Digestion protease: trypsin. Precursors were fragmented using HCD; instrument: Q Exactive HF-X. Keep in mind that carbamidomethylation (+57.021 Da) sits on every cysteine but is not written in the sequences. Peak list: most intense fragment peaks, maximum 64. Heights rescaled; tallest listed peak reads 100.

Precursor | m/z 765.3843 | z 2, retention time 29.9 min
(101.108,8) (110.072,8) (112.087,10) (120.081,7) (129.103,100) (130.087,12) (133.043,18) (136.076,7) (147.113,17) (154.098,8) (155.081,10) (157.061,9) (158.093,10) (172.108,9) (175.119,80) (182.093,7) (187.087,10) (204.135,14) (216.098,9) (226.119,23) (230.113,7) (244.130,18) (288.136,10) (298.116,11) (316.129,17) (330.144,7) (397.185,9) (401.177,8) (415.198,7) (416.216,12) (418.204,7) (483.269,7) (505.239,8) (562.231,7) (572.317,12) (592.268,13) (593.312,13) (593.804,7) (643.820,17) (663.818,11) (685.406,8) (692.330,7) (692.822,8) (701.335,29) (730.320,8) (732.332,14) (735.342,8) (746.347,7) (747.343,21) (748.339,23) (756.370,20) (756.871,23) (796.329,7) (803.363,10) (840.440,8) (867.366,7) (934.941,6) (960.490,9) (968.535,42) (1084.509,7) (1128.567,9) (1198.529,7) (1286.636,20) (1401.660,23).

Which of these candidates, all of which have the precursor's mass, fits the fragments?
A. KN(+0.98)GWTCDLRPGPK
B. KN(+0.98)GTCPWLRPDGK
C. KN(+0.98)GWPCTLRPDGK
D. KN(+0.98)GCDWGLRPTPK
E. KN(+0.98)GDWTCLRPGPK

Option B. Looking at matched b and y ions, we get 7 for A, 16 for B, 12 for C, 7 for D and 7 for E.

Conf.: 99%
Labelled peaks:
a1: 101.108
Imm-R-NH3: 112.087
y1-H2O: 129.103
y1-NH3: 130.087
Imm-C(cam): 133.043
y1: 147.113
y2: 204.135
b2-H2O: 226.119
b2: 244.130
b6++: 330.144
y4: 416.216
b5: 562.231
y5: 572.317
y11++: 643.820
b11++: 663.818
y6: 685.406
b12++: 692.330
y12-NH3++: 692.822
y12++: 701.335
p-H2O++: 756.370
p-NH3++: 756.871
y8: 968.535
y9: 1128.567
y11: 1286.636
y12: 1401.660